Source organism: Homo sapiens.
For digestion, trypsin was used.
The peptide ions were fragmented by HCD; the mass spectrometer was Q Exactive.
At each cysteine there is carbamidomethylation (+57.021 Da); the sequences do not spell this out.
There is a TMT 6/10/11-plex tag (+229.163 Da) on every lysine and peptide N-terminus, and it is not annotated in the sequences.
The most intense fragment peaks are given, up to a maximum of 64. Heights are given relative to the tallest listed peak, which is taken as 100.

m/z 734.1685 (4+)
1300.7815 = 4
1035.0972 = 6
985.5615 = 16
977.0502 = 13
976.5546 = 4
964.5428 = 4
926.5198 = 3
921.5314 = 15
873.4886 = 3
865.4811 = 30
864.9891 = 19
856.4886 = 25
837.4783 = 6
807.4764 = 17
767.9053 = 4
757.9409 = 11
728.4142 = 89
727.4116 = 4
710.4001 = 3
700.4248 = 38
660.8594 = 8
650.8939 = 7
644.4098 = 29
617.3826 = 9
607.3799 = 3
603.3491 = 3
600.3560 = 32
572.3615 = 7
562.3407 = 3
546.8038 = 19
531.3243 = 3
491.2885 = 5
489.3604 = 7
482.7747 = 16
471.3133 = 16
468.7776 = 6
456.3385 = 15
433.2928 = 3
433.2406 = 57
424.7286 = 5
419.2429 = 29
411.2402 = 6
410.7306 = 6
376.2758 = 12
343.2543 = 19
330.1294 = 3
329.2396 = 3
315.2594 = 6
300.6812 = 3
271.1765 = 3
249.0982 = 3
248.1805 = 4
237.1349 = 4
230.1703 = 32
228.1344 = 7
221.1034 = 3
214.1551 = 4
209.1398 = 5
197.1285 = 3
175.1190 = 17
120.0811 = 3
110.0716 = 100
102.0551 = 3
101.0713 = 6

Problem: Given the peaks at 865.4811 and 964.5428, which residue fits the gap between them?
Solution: The two peaks differ by 99.0617; this matches valine (V), residue mass 99.0684.

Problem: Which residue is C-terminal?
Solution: Residue: arginine (R).

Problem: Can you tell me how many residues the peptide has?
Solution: Residues: 22.

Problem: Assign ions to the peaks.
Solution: 175.12 y(1)+ +R, 531.32 y(5)+, 644.41 y(6)+ +L, 856.49 y(8)+ +PD, 607.38 y(9)++ +K, 1300.78 y(10)+ +S, 650.89 y(10)++, 700.42 y(11)++ +V, 757.94 y(12)++ +D, 807.48 y(13)++ +V, 864.99 y(14)++ +D, 921.53 y(15)++ +I, 985.56 y(16)++ +Q, 1035.10 y(17)++ +V, 343.25 b(1)+ +I, 471.31 b(2)+ +Q, 600.36 b(3)+ +E, 728.41 b(4)+ +Q, 865.48 b(5)+ +H, 433.24 b(5)++, 964.54 b(6)+ +V, 482.77 b(6)++, 546.80 b(7)++ +Q, 603.35 b(8)++ +I, 660.86 b(9)++ +D, 710.40 b(10)++ +V, 767.91 b(11)++ +D, 271.18 y(2)-NH3+, 976.55 y(16)-H2O++, 977.05 y(16)-NH3++, 424.73 b(5)-NH3++, 315.26 a(1)+, 572.36 a(3)+, 837.48 a(5)+, 209.14 int(HV-CO), 228.13 int(VQ), 237.13 int(HV), 330.13 int(DVD), 101.07 imm. Q, 102.06 imm. E, 110.07 imm. H, 230.17 tag ion

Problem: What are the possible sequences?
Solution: IQEQHVQIDVDVSKPDLTAALR
Reliability: 0.99